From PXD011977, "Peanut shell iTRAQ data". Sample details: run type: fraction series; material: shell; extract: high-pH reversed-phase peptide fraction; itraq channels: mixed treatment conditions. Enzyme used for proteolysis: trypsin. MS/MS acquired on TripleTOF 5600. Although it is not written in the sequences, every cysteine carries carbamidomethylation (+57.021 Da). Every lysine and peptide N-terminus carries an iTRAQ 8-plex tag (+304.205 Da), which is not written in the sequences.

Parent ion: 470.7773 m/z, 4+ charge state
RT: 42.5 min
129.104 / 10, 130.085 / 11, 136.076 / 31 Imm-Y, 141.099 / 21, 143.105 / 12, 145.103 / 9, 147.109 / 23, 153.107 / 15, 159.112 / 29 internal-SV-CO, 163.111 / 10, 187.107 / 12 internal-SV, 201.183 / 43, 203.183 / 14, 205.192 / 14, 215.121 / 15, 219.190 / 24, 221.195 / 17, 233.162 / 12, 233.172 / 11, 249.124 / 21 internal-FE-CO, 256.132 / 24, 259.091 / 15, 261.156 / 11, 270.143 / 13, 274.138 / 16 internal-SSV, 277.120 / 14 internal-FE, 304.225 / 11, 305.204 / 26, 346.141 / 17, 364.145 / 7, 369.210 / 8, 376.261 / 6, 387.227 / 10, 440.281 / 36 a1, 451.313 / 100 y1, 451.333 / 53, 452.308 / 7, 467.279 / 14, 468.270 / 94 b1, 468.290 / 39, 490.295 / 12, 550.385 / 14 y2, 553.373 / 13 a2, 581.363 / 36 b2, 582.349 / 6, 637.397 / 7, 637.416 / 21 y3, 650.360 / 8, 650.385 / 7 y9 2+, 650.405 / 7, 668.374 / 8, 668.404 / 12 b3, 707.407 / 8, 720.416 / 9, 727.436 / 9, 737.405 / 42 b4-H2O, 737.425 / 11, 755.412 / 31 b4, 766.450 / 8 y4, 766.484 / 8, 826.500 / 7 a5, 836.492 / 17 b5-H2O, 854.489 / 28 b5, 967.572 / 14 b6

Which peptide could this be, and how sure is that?
1. YLSSVLFESVK - near certain

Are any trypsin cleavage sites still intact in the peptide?
Zero.

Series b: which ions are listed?
b1, b2, b3, b4, b5 and b6.

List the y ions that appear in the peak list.
y1, y2, y3, y4 and y9.